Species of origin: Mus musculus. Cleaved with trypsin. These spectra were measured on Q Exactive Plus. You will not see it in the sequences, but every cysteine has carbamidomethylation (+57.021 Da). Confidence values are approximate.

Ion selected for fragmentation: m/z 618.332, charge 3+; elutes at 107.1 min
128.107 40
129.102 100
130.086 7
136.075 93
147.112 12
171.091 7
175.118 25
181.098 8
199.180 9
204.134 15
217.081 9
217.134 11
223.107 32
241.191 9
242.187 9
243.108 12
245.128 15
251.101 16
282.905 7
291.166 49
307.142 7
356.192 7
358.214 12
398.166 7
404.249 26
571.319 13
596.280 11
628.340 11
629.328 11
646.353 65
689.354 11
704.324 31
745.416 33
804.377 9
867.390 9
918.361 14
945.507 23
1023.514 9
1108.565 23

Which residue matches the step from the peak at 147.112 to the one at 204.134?
The two peaks differ by 57.022; this matches glycine (G), residue mass 57.021.

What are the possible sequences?
LKPFLGSSDYVNQISGK - secure

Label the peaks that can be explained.
129.102 (y1-H2O) | 130.086 (y1-NH3) | 136.075 (imm(Y)) | 147.112 (y1) | 204.134 (y2) | 217.134 (int(PF-CO)) | 242.187 (b2) | 243.108 (int(NQ)) | 245.128 (int(PF)) | 291.166 (y3) | 356.192 (int(NQI)) | 358.214 (int(PFL)) | 404.249 (y4) | 628.340 (y6-H2O) | 629.328 (y6-NH3) | 646.353 (y6) | 745.416 (y7) | 945.507 (b9) | 1023.514 (y9) | 1108.565 (b10)